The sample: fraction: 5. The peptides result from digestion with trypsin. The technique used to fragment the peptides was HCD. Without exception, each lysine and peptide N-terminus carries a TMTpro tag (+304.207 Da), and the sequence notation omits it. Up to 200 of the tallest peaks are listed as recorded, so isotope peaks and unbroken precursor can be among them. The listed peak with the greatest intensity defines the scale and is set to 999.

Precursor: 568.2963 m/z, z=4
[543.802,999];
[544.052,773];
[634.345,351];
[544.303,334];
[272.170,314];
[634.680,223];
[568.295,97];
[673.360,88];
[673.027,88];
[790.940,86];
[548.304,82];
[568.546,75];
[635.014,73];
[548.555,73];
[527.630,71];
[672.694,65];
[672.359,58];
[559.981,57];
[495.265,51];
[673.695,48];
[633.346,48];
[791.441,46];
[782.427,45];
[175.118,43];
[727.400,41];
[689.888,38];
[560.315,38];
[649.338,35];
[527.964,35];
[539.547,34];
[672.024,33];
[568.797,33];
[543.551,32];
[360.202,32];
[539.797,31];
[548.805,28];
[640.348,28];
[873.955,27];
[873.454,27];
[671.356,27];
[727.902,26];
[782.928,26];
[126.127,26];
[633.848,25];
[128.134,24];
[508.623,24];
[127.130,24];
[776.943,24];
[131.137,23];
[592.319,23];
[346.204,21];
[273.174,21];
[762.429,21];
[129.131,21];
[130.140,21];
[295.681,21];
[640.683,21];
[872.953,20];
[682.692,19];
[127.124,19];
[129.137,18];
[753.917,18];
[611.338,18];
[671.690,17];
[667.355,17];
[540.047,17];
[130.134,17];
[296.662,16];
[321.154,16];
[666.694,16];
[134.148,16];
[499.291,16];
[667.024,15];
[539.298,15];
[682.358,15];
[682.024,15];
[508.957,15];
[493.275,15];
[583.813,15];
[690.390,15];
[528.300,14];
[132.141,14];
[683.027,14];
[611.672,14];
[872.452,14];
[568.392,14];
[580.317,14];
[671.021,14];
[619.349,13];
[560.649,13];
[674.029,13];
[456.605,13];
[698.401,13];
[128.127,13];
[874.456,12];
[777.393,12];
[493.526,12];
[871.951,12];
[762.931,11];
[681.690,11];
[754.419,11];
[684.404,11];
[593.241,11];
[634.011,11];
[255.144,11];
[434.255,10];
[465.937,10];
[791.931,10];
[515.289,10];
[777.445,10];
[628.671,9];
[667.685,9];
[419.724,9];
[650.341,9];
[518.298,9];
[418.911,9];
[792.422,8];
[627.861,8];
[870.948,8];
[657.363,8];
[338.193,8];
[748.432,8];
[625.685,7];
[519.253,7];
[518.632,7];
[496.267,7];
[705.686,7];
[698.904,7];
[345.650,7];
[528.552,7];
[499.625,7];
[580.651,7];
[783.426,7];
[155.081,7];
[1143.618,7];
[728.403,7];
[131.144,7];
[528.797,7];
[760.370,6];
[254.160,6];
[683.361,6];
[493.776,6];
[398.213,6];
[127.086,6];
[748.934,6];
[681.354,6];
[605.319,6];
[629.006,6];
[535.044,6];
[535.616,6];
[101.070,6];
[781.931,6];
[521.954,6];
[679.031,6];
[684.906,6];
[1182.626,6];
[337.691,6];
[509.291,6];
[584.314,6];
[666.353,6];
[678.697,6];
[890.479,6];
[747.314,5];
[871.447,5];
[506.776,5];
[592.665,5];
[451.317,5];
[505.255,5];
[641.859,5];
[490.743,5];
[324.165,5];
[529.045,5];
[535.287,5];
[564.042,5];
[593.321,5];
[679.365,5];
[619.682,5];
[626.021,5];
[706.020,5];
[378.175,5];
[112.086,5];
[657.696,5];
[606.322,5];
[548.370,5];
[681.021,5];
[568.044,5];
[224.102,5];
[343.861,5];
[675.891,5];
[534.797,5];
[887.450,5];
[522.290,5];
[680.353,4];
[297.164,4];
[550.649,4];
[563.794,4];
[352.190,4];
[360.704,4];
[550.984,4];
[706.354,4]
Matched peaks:
* 175.118 = y1
* 272.170 = y2
* 593.241 = y5
* 345.650 = y6^2
* 747.314 = y7
* 434.255 = b1
* 295.681 = b2^2
* 360.202 = b3^2
* 515.289 = b6^2
* 343.861 = b6^3
* 592.319 = b8^2
* 641.859 = b9^2
* 698.401 = b10^2
* 465.937 = b10^3
* 762.429 = b11^2
* 508.623 = b11^3
* 790.940 = b12^2
* 527.630 = b12^3
* 559.981 = b13^3
* 611.338 = b15^3
* 254.160 = y2-H2O
* 255.144 = y2-NH3
* 398.213 = y4-H3PO4
* 495.265 = y5-H3PO4
* 296.662 = y6-H3PO4^2
* 649.338 = y7-H3PO4
* 777.393 = y8-H3PO4
* 890.479 = y9-H3PO4
* 1143.618 = y12-H3PO4
* 727.400 = y15-H3PO4^2
* 506.776 = b6-NH3^2
* 583.813 = b8-NH3^2
* 633.346 = b9-NH3^2
* 689.888 = b10-NH3^2
* 753.917 = b11-NH3^2
* 781.931 = b12-H2O^2
* 782.427 = b12-NH3^2
* 543.802 = prec-H3PO4^4
* 563.794 = prec-H2O^4
* 564.042 = prec-NH3^4
* 568.295 = prec^4
* 127.086 = int PG-CO
* 155.081 = int PG
* 101.070 = imm(Q)
* 112.086 = imm(R-NH3)
* 126.127 = reporter
* 127.124 = reporter
* 127.130 = reporter
* 128.127 = reporter
* 128.134 = reporter
* 129.131 = reporter
* 129.137 = reporter
* 130.134 = reporter
* 130.140 = reporter
* 131.137 = reporter
* 131.144 = reporter
* 132.141 = reporter
* 134.148 = reporter
* 273.174 = y2 13C
* 297.164 = y6-H3PO4^2 13C
* 360.704 = b3^2 13C
* 496.267 = y5-H3PO4 13C
* 508.957 = b11^3 13C
* 509.291 = b11^3 13C2
* 527.964 = b12^3 13C
* 528.300 = b12^3 13C2
* 544.052 = prec-H3PO4^4 13C
* 544.303 = prec-H3PO4^4 13C2
* 560.315 = b13^3 13C
* 560.649 = b13^3 13C2
* 568.546 = prec^4 13C
* 568.797 = prec^4 13C2
* 584.314 = b8-NH3^2 13C
* 611.672 = b15^3 13C
* 633.848 = b9-NH3^2 13C
* 650.341 = y7-H3PO4 13C
* 690.390 = b10-NH3^2 13C
* 698.904 = b10^2 13C
* 727.902 = y15-H3PO4^2 13C
* 728.403 = y15-H3PO4^2 13C2
* 754.419 = b11-NH3^2 13C
* 762.931 = b11^2 13C
* 782.928 = b12-NH3^2 13C
* 783.426 = b12-NH3^2 13C2
* 791.441 = b12^2 13C
Putative peptide: EREPGRPGVLQGPPGS[+79.9663]PR - 98%
Mass error: -4.1 ppm; Bonds covered: 13 of 17; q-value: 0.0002; Residues whose order the peaks leave open: P4-R6, P7-G8, P14-G15